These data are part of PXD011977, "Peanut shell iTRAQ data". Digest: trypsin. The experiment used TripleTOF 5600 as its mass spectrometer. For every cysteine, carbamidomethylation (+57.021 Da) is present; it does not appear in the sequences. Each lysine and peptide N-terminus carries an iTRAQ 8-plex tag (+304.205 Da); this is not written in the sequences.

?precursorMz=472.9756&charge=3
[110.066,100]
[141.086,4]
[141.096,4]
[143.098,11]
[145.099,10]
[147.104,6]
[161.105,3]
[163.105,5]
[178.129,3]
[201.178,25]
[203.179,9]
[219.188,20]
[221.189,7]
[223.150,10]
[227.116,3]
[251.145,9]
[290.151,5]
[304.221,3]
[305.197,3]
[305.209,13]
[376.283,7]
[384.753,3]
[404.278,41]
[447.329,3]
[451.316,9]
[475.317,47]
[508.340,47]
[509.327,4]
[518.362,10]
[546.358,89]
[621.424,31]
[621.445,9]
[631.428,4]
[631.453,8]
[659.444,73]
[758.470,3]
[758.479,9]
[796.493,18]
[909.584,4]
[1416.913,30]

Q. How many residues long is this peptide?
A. The peptide is 8 residues long.

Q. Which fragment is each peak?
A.
451.316 → y1 +K
508.340 → y2 +G
621.424 → y3 +L
758.479 → y4 +H
404.278 → b1 +V
475.317 → b2 +A
546.358 → b3 +A
659.444 → b4 +L
796.493 → b5 +H
909.584 → b6 +L
376.283 → a1
447.329 → a2
518.362 → a3
1416.913 → precursor

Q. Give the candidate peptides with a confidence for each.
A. {"VAALHLGK": "99%"}